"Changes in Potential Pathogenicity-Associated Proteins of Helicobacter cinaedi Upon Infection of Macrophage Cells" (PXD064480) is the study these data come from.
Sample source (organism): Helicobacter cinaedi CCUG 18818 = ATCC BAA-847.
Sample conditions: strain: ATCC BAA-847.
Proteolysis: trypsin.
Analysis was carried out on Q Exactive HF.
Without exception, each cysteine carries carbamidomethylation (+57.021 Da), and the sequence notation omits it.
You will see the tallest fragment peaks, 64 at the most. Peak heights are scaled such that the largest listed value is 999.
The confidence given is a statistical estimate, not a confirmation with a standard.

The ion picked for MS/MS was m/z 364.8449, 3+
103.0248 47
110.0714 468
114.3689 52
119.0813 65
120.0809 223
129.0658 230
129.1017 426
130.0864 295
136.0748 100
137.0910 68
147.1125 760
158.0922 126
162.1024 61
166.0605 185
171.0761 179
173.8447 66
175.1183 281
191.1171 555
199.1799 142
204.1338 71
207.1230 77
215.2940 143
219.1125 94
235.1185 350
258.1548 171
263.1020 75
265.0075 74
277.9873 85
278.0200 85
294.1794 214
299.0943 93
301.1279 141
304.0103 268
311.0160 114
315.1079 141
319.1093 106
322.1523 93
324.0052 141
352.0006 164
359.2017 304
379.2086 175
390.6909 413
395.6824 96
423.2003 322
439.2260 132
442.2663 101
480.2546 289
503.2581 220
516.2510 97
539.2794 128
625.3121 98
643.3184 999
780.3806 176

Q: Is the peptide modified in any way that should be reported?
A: No reportable modification.

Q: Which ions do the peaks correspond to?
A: 175.1183 = y1 | 379.2086 = y3 | 480.2546 = y4 | 643.3184 = y5 | 780.3806 = y6 | 390.6909 = y6^2 | 158.0922 = y1-17 | 625.3121 = y5-18 | 110.0714 = immonium H | 120.0809 = immonium F | 136.0748 = immonium Y

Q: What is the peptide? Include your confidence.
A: TNPHYTGFR (secure)

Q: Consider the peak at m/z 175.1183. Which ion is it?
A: m/z 175.1183 is assigned as y1, that is, the last residue (R), charge 1+.

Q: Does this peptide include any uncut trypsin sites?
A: Zero.